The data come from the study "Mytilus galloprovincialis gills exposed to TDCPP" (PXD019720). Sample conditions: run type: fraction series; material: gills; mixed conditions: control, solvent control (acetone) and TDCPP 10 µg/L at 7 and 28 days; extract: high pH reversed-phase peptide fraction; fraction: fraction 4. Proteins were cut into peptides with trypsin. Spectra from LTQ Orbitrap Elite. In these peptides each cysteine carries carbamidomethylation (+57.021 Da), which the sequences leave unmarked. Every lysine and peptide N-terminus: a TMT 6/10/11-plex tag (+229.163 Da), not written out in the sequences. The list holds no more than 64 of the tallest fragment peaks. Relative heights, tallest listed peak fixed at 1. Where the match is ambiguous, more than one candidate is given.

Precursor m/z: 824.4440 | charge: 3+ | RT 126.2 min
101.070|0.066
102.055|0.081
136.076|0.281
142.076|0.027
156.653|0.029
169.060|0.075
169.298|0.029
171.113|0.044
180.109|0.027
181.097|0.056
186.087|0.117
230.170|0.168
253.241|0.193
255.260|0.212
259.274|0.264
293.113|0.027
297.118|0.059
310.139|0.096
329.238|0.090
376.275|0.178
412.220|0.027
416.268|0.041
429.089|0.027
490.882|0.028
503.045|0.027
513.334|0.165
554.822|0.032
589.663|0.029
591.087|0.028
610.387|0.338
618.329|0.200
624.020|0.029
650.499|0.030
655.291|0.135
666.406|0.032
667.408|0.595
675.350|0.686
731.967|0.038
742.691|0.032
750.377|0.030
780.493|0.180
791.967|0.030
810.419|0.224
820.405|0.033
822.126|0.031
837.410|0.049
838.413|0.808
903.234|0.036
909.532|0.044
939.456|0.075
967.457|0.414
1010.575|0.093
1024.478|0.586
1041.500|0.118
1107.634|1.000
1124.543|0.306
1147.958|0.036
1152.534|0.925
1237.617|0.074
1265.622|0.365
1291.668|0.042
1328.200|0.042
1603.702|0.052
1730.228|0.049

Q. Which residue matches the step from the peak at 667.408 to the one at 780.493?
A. The gap equals 113.085 and corresponds to leucine or isoleucine (L/I), which has a residue mass of 113.084.

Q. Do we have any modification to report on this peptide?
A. No modifications to list.

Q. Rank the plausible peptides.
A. VSSDGYEGQLVPTEIGPHK
Estimated probability: 0.99

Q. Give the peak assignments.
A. 376.28 y_1 | 513.33 y_2 | 610.39 y_3 | 667.41 y_4 | 780.49 y_5 | 909.53 y_6 | 1010.58 y_7 | 1107.63 y_8 | 329.24 b_1 | 416.27 b_2 | 618.33 b_4 | 675.35 b_5 | 838.41 b_6 | 967.46 b_7 | 1024.48 b_8 | 1152.53 b_9 | 1265.62 b_10 | 820.41 b_6-H2O | 810.42 a_6 | 939.46 a_7 | 1124.54 a_9 | 1237.62 a_10 | 171.11 internal IG | 186.09 internal GQ | 293.11 internal YE | 101.07 immonium Q | 102.06 immonium E | 136.08 immonium Y | 230.17 cleaved tag

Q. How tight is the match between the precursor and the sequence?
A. Calculated m/z 824.4443 implies an error of -0.3 ppm.